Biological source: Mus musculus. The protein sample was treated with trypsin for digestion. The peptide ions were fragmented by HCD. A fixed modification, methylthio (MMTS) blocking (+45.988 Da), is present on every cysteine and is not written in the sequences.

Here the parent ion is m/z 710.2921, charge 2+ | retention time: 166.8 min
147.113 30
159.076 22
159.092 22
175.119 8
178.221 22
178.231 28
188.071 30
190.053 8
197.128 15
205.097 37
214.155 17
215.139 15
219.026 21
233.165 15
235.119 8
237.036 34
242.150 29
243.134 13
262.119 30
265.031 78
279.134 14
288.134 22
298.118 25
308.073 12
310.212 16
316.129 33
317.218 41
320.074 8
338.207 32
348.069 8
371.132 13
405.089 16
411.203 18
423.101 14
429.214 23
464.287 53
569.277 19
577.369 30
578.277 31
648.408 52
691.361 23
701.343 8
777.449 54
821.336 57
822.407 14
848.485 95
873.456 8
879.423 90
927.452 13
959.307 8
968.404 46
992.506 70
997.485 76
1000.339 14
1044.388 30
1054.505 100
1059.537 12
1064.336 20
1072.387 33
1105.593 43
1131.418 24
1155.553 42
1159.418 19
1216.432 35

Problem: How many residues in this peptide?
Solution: It has 13 residues.

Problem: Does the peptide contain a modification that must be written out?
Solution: The answer is no.

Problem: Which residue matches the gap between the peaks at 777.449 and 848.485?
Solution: The gap equals 71.036 and corresponds to alanine (A), which has a residue mass of 71.037.

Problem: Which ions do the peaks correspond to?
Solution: y1 +K = 147.113 | y3 +GL = 317.218 | y4 +F = 464.287 | y5 +L = 577.369 | y6 +A = 648.408 | y7 +E = 777.449 | y8 +A = 848.485 | y9 +C = 997.485 | y10 +G = 1054.505 | y11 +T = 1155.553 | y11^2 = 578.277 | b2 +CD = 265.031 | b4 +TG = 423.101 | y11-H2O^2 = 569.277 | b3-H2O = 348.069 | b4-H2O = 405.089 | a2 = 237.036 | int TG = 159.076 | int FG = 205.097 | int TGC = 308.073

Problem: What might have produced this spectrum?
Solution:
* CDTGCAEALFGLK | 99%
Likely also present: EWLLGMLGAESSK (2+), giving b2 = 316.129 | b3 = 429.214 | y7 = 691.361 | y8 = 822.407 | y9 = 879.423 | y10 = 992.506 | y11 = 1105.593